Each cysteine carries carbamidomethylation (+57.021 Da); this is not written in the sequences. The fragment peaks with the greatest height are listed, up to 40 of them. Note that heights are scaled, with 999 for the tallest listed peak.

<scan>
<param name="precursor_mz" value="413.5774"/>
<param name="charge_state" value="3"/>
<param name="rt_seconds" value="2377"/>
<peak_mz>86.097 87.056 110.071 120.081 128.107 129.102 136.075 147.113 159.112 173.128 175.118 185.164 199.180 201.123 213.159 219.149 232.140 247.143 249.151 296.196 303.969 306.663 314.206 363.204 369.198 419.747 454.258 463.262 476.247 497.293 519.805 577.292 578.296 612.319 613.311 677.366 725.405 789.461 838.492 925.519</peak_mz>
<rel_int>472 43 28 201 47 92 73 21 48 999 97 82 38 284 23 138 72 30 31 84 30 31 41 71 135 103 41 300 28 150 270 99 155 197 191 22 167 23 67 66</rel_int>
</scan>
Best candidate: SIISLLDKHGR
Estimated confidence: secure
Modifications: none | Formula: C54H95N17O16 | Calculated mass: 1237.7143 Da | Intensity explained: 73% | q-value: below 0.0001 | Observed mass: 1237.710 Da | Residues whose order the peaks leave open: S1-I2
Labelled peaks: 86.097 imm L/I | 110.071 imm H | 173.128 a2 | 175.118 y1 | 201.123 b2 | 232.140 y2 | 249.151 y4²⁺ | 296.196 b3-H2O | 306.663 y5²⁺ | 314.206 b3 | 363.204 y6²⁺ | 369.198 y3 | 419.747 y7²⁺ | 454.258 y8-H2O²⁺ | 463.262 y8²⁺ | 497.293 y4 | 519.805 y9²⁺ | 612.319 y5 | 725.405 y6 | 838.492 y7 | 925.519 y8

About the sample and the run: Taxonomy: Mus musculus. Protein cleavage by trypsin. Fragmentation was carried out by HCD, with Q Exactive HF as the instrument.